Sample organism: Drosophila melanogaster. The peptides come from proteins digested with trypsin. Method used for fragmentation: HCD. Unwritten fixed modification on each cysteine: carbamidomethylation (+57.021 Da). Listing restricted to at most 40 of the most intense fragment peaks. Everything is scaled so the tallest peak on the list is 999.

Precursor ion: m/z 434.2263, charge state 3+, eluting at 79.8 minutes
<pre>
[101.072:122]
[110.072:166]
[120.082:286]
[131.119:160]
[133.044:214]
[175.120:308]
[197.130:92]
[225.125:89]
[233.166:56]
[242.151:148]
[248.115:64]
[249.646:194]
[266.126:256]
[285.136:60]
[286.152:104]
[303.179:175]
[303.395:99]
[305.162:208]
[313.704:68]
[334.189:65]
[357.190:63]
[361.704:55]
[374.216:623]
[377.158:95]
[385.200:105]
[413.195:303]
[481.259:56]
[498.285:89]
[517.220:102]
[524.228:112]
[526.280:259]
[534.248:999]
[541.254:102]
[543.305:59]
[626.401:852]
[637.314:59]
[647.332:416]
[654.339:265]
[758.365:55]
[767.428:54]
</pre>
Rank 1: GAHFIQLCAQR, 99%
Mods: only the fixed ones
Formula: C56H89N19O15S
Calculated mass: 1299.6506 Da
Precursor error: +4.9 ppm
Share of listed intensity explained: 69%
Backbone bonds with an ion: 8 of 10
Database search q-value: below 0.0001
Protein: Probable methylcrotonoyl-CoA carboxylase beta chain, mitochondrial (Mccc2, Q9V9A7)
Species: Drosophila melanogaster
Observed mass: 1299.657 Da
Residues whose order the peaks leave open: G1-H3
Peaks accounted for:
a2 101.072
H immonium 110.072
F immonium 120.082
C(cam) immonium 133.044
y1 175.120
internal IQ 242.151
b3-H2O 248.115
b3 266.126
internal HF 285.136
y2-NH3 286.152
y2 303.179
y3-NH3 357.190
y3 374.216
a4 385.200
b4 413.195
a5 498.285
y4-NH3 517.220
b5 526.280
y4 534.248
b6-NH3 637.314
y5 647.332
b6 654.339
y6-NH3 758.365
b7 767.428